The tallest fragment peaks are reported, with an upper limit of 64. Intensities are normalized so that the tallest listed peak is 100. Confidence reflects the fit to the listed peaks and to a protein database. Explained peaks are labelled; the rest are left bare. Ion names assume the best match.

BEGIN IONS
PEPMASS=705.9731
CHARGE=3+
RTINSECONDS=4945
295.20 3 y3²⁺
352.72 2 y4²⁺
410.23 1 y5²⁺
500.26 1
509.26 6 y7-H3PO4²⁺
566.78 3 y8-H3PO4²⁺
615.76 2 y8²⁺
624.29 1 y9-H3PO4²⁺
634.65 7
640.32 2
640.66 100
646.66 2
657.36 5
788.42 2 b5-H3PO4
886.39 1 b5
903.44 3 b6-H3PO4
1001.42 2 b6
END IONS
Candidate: (tmt)-NLFS(ph)DDES(ph)DDGRK(tmt)
Reliability: 99%
Mods: a TMT 6/10/11-plex tag on the N-terminus, phosphorylation on S4, phosphorylation on S8 and a TMT 6/10/11-plex tag on K13
Molecular formula: C76[13C]8H134N20[15N]2O37P2
Error: +0.5 ppm
Share of listed intensity explained: 19%
Backbone bonds with an ion: 5 of 12
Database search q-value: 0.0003
From protein: Replication factor C subunit 1 (PF3D7_0219600, O96271)
Protein's organism: Plasmodium falciparum
Neutral mass: 2114.897 Da
Order not fixed by the main ion series: N1-D5, E7-S8, G11-K13

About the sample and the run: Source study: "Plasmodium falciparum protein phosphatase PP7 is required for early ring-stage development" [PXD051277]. Organism: Plasmodium falciparum 3D7. The sample: strain: 3D7 DiCre PP7-HA:loxP; material: schizonts (saponin-lysed parasite pellet); medium: RPMI 1640 with Albumax II in human erythrocytes; extract: SMOAC phosphopeptide enrichment, basic reversed-phase fractionation; tmt channels: vehicle (DMSO) vs rapamycin-induced PP7 disruption, 5 each; fraction: fraction 4. Enzyme: trypsin. Spectra from Orbitrap Eclipse, fragmentation method CID.